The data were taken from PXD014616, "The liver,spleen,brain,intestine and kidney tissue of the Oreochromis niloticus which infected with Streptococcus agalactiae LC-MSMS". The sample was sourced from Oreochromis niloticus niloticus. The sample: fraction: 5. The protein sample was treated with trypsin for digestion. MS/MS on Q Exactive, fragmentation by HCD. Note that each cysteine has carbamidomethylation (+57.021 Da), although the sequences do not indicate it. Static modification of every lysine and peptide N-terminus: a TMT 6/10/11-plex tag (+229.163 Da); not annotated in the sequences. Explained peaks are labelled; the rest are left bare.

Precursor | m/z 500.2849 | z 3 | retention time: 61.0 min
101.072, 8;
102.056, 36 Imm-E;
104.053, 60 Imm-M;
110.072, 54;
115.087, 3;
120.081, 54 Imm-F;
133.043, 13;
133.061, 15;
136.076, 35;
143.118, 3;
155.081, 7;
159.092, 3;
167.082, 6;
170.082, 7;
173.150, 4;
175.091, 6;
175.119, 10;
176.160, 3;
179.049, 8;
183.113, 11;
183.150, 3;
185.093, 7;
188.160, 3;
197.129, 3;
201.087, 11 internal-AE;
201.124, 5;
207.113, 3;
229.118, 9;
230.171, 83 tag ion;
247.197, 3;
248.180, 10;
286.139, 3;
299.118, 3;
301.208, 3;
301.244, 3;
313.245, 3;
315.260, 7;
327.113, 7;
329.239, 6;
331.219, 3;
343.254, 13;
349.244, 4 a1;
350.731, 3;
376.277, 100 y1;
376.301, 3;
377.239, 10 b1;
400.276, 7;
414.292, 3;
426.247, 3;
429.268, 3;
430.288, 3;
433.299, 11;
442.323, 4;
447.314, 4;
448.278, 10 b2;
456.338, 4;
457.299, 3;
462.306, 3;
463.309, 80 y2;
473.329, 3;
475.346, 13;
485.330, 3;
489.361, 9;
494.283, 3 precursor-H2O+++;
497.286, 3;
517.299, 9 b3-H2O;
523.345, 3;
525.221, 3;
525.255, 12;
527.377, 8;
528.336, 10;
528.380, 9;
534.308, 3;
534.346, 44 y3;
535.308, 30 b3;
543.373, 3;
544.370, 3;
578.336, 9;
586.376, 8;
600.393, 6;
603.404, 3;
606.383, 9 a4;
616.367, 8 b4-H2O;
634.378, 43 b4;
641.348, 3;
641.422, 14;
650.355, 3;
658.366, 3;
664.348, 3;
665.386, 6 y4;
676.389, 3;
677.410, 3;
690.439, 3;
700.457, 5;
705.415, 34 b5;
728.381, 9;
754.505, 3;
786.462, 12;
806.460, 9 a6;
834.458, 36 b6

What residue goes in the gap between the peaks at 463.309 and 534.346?
The two peaks differ by 71.037; this matches alanine (A), residue mass 71.037.

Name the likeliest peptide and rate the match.
#1 FASVAEMASK, probability 0.99

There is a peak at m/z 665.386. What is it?
At m/z 665.386: y4, corresponding to the last 4 residues (MASK), charge 1+.

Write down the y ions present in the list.
y1, y2, y3 and y4.